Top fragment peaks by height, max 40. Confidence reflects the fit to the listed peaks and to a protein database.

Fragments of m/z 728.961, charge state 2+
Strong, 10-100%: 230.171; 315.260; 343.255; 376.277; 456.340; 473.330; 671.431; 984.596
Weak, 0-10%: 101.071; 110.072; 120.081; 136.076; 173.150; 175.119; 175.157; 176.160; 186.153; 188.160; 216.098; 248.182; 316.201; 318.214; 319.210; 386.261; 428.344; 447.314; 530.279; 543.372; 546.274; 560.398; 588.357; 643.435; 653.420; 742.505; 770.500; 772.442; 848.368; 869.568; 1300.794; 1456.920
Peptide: (+229.16)-IISQVVDPK(+229.16) (high)
PTMs: a TMT 6/10/11-plex tag on the N-terminus and a TMT 6/10/11-plex tag on K9 | Elemental formula: C61[13C]8H119N13[15N]2O18 | Share of listed intensity explained: 82% | Bond coverage: 8 of 8 | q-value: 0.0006 | Neutral mass: 1455.907 Da
Marked peaks:
mz,ion
376.28,y1
473.33,y2
588.36,y3
343.26,b1
456.34,b2
543.37,b3
671.43,b4
770.50,b5
869.57,b6
984.60,b7
653.42,b4-H2O
315.26,a1
428.34,a2
643.44,a4
742.51,a5
1456.92,precursor
216.10,int SQ
101.07,immonium Q
230.17,intact tag

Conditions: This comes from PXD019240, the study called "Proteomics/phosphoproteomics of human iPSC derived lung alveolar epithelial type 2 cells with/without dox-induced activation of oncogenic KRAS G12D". The sample is from Homo sapiens. Sample details: strain: iPSC line with NKX2-1 GFP and SFTPC tdTomato reporters; material: iPSC-derived alveolar epithelial type 2 cells; genotype: doxycycline-inducible KRAS G12D in AAVS1; extract: whole proteome; tmt mix: doxycycline vs vehicle. The proteins had been digested by trypsin. The data come from Q Exactive HF-X. The peak lists were processed by MaxQuant, which moves fragments of known charge to their 1+ m/z.